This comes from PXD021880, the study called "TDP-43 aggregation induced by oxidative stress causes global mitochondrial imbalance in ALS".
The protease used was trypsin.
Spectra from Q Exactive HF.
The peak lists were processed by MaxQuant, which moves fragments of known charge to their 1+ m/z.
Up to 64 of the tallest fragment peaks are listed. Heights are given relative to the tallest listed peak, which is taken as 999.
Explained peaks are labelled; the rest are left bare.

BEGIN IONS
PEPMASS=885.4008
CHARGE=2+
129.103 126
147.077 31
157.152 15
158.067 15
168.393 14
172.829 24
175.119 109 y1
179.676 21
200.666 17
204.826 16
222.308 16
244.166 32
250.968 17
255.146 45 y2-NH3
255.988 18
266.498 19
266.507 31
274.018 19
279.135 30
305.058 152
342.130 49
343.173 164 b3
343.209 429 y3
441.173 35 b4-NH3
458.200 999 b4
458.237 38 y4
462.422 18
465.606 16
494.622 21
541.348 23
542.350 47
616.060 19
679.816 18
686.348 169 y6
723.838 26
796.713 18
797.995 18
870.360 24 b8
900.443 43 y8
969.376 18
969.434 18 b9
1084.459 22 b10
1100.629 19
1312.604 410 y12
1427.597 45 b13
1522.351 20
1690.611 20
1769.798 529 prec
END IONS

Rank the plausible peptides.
{"RADDPAEDVDVEDAPR": "high, 99%"}